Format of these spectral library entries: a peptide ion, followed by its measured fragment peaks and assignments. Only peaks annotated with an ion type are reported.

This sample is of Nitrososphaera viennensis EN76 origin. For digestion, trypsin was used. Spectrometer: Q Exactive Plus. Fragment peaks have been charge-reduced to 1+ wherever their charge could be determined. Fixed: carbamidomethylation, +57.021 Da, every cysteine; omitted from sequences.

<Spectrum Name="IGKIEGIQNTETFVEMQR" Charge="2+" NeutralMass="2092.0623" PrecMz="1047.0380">
<mz>175.119 186.124 299.208 303.177 384.296 394.282 412.292 413.241 428.250 434.217 523.323 541.334 563.263 580.348 598.358 662.330 683.445 711.445 809.400 839.496 910.446 1039.492 1140.536 1237.549 1254.582 1365.617 1382.639 1495.727 1552.745 1663.788 1681.787 1794.877 2093.067</mz>
<intensity>0.11 0.28 0.28 0.07 0.03 0.17 0.38 0.04 0.06 0.15 0.02 0.32 0.19 0.02 0.13 0.09 0.07 0.21 0.12 0.06 0.16 0.13 0.18 0.03 0.23 0.14 0.69 0.14 0.81 0.05 0.61 0.25 1.00</intensity>
<annotation>"y1" "int GK" "b3" "y2" "a4" "b4-H2O" "b4" "int IEGI" "int GKIE" "y3" "b5-H2O" "b5" "y4" "b6-H2O" "b6" "y5" "a7" "b7" "y6" "b8" "y7" "y8" "y9" "y10-NH3" "y10" "y11-NH3" "y11" "y12" "y13" "y14-H2O" "y14" "y15" "p"</annotation>
</Spectrum>
Match confidence: near certain

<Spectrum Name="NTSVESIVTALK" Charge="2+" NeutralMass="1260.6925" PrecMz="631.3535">
<mz>87.056 129.102 130.086 147.113 159.113 187.109 188.103 198.088 199.071 216.098 260.197 285.119 331.234 384.188 432.282 531.350 731.465 860.508 959.576 1046.608</mz>
<intensity>0.11 0.15 0.10 0.25 0.13 0.08 0.86 0.15 0.09 1.00 0.11 0.30 0.08 0.20 0.28 0.17 0.40 0.68 0.34 0.51</intensity>
<annotation>"a1" "y1-H2O" "y1-NH3" "y1" "int SV-CO" "int SV" "a2" "b2-H2O" "b2-NH3" "b2" "y2" "b3-H2O" "y3" "b4-H2O" "y4" "y5" "y7" "y8" "y9" "y10"</annotation>
</Spectrum>
Match confidence: near certain